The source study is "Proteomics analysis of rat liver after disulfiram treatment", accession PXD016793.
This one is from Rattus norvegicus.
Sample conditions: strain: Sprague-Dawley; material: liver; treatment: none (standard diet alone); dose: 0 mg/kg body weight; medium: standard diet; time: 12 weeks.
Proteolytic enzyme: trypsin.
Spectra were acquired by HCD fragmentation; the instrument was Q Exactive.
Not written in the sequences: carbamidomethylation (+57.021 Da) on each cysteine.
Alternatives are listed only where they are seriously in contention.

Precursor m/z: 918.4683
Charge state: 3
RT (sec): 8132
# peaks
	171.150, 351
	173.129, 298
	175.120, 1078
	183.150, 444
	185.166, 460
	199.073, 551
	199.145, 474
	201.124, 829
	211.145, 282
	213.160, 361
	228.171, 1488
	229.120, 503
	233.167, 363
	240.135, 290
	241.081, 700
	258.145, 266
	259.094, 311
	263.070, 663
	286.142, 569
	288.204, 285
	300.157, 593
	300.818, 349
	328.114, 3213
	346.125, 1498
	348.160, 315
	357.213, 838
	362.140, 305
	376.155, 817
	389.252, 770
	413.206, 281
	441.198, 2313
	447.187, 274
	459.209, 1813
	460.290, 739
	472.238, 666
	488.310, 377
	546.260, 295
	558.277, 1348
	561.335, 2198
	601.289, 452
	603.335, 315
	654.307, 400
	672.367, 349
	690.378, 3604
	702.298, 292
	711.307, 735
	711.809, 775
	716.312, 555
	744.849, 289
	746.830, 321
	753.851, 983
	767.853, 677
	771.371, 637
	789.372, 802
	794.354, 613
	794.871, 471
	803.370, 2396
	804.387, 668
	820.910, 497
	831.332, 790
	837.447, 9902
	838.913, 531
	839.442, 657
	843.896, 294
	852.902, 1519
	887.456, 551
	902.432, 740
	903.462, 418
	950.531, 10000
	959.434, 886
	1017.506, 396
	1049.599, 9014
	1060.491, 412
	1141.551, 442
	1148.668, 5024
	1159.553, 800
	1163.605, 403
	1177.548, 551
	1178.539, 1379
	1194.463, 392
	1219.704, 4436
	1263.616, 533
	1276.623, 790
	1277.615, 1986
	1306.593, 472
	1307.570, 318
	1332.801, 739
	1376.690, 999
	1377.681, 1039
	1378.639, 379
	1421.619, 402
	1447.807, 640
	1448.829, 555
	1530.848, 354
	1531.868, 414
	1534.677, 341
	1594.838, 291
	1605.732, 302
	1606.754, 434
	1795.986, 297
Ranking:
  VKEDEDDKTVM[Oxidation]DLAVVLFETATLR (99%)
Chemical formula: C119H197N29O43S
Calculated mass: 2752.3841 Da
Cleavages seen: 22 of 23
Source protein: Endoplasmin (Hsp90b1, Q66HD0)
Protein positions: 701-724
Neutral mass: 2752.383 Da
Order taken from the database: V1-K2
Peak annotations: {"y1": 175.12, "y2": 288.20, "y3": 389.25, "y4": 460.29, "y5": 561.34, "y6": 690.38, "y7": 837.45, "y8": 950.53, "y9": 1049.60, "y10": 1148.67, "y11": 1219.70, "y12": 1332.80, "y13": 1447.81, "y14": 1594.84, "y22^2": 1263.62, "b2": 228.17, "b3": 357.21, "b4": 472.24, "b5": 601.29, "b6": 716.31, "b7": 831.33, "b8": 959.43, "b9": 1060.49, "b10": 1159.55, "b11": 1306.59, "b12": 1421.62, "b12^2": 711.31, "b13": 1534.68, "b13^2": 767.85, "b14": 1605.73, "b14^2": 803.37, "b15^2": 852.90, "b16^2": 902.43, "y6-H2O": 672.37, "y14-CH4SO": 1530.85, "b2-NH3": 211.15, "b10-H2O": 1141.55, "b12-H2O^2": 702.30, "b14-H2O^2": 794.35, "b15-H2O^2": 843.90, "int VV-CO": 171.15, "int TV-CO": 173.13, "int VL-CO": 185.17, "int VV": 199.15, "int TV": 201.12, "int VL": 213.16, "int DL": 229.12, "int KE-H2O": 240.14, "int KE": 258.15, "int M[Oxidation]D": 263.07, "int DLA": 300.16, "int TVM[Oxidation]": 348.16, "int VM[Oxidation]D": 362.14, "int M[Oxidation]DL": 376.16, "b12^2 isotope": 711.81}